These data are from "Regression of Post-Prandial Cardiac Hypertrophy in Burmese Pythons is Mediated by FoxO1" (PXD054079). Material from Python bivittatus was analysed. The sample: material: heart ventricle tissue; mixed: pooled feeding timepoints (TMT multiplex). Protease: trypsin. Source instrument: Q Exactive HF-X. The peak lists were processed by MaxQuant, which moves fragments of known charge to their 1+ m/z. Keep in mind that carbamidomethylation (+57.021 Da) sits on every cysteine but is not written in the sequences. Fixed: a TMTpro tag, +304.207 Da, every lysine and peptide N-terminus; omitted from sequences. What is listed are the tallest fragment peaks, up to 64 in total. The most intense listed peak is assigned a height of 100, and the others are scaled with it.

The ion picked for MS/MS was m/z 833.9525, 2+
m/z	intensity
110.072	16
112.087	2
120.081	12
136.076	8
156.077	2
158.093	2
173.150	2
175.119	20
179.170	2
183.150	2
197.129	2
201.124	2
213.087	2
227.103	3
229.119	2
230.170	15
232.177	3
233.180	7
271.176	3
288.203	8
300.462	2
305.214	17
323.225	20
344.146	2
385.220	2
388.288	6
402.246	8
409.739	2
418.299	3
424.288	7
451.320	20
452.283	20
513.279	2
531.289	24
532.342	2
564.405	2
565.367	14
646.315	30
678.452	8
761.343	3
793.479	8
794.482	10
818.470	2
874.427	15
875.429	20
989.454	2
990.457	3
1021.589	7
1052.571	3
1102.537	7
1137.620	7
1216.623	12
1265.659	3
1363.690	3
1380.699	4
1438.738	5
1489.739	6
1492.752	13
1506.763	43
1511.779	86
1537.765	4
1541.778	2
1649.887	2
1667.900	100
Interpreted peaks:
| m/z | ion |
|---|---|
| 175.119 | y1 +R |
| 288.203 | y2 +I |
| 402.246 | y3 +N |
| 531.289 | y4 +E |
| 646.315 | y5 +D |
| 761.343 | y6 +D |
| 874.427 | y7 +L |
| 989.454 | y8 +D |
| 1102.537 | y9 +I |
| 452.283 | b1 +F |
| 565.367 | b2 +L |
| 678.452 | b3 +I |
| 793.479 | b4 +D |
| 1021.589 | b6 +LD |
| 1265.659 | b8 +DE |
| 158.093 | y1-NH3 |
| 271.176 | y2-NH3 |
| 385.220 | y3-NH3 |
| 513.279 | y4-H2O |
| 424.288 | a1 |
| 344.146 | int. DLD |
| 112.087 | R-NH3 immonium |
| 120.081 | F immonium |
| 305.214 | tag ion |
Candidate: FLIDLDDENIR
Reliability: secure
Also possible: nothing close
Mods: only the fixed ones
Calculated mass: 1665.8898 Da
Matched intensity: 33%
Cleavages seen: 10 of 10
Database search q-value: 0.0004
Source protein: Pleckstrin homology domain-containing family A member 2 (PLEKHA2, A0A9F2W822)
Protein positions: 399-409
Precursor neutral mass: 1665.890 Da
Residues the ladder does not order: none